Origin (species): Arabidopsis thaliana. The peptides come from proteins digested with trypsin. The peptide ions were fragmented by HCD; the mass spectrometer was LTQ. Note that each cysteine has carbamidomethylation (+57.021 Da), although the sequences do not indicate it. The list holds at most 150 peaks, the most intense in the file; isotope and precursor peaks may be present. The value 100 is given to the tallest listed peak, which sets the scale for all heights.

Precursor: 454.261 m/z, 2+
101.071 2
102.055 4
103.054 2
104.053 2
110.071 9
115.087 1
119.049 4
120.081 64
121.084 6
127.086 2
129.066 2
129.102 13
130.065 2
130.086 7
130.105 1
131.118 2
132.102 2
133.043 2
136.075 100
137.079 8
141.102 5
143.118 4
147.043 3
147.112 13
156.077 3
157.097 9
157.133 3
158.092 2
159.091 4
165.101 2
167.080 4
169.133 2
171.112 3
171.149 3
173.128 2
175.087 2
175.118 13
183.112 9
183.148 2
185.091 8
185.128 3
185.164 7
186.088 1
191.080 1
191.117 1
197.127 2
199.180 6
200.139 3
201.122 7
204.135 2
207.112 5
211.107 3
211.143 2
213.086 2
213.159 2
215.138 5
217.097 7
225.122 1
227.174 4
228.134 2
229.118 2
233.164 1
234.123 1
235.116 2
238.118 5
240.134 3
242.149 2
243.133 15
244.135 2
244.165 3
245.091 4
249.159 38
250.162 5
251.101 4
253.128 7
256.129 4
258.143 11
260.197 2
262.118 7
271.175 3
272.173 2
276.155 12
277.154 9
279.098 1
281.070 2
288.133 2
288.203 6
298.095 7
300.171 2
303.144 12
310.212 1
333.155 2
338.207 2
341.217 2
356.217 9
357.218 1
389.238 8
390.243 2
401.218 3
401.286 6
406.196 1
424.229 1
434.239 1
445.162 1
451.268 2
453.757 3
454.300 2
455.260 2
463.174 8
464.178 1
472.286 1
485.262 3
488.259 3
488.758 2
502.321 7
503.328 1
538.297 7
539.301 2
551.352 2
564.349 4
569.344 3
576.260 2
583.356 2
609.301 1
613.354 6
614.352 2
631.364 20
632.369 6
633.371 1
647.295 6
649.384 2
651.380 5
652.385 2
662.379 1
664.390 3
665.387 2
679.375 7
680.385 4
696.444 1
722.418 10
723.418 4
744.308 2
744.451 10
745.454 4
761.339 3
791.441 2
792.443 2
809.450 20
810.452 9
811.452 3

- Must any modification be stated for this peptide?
  No, none.

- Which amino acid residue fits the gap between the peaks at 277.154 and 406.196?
  Here the gap is 129.042, a match for glutamate (E) with its residue mass of 129.043.

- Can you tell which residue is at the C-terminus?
  Residue: lysine (K).

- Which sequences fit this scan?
  YIEIELK
Certainty: high, 99%

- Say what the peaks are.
  147.112 y1+
260.197 y2+
389.238 y3+
502.321 y4+
631.364 y5+
744.451 y6+
277.154 b2+
406.196 b3+
129.102 y1-H2O+
130.086 y1-NH3+
613.354 y5-H2O+
249.159 a2+
338.207 int IEI-H2O
356.217 int IEI
485.262 int IEIE
102.055 imm. E
136.075 imm. Y
130.105 y1-H2O+ iso1
137.079 imm. Y iso1
250.162 a2+ iso1
357.218 int IEI iso1
390.243 y3+ iso1
503.328 y4+ iso1
614.352 y5-H2O+ iso1
632.369 y5+ iso1
633.371 y5+ iso2
745.454 y6+ iso1

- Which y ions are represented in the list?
  y1, y2, y3, y4, y5 and y6.

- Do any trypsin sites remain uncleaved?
  No.

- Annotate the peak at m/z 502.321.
  m/z 502.321 is assigned as y4+, that is, the last 4 residues (IELK), charge 1+.